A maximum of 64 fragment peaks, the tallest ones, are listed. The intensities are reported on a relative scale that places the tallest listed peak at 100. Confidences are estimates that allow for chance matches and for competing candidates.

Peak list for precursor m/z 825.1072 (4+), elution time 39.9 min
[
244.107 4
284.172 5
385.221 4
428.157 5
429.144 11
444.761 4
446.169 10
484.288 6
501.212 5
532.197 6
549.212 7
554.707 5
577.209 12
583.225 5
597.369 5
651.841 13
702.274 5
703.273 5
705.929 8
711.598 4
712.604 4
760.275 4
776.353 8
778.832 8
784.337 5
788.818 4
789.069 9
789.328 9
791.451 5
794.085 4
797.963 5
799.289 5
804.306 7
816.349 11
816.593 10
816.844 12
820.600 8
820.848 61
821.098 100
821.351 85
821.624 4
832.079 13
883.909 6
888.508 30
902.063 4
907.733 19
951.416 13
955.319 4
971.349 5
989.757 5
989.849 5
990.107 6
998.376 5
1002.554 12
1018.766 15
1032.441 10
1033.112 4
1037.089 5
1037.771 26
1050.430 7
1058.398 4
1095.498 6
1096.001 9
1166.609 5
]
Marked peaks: 284.172 [y2], 385.221 [y3], 484.288 [y4], 597.369 [y5], 791.451 [y7], 888.508 [y8], 444.761 [y8++], 1002.554 [y9], 651.841 [y11++], 1096.001 [y18++], 1018.766 [y26+++], 1037.771 [y27+++], 244.107 [b2], 998.376 [b17++], 1032.441 [b9-H2O], 1058.398 [b18-NH3++], 820.600 [precursor-H2O++++], 820.848 [precursor-NH3++++], 821.098 [precursor-NH3++++ 13C], 821.351 [precursor-NH3++++ 13C2]
Leading candidate: WGNGIPC[Propionamide]NHGDFYTC[Carbamidomethyl]SDHYNPGHLVTHK - unlikely, 30%

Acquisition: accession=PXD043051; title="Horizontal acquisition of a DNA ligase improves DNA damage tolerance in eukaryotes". The sample was obtained from Adineta vaga. The sample: material: whole animal soluble protein extract. Proteins were proteolysed with trypsin. Instrument used: timsTOF Pro.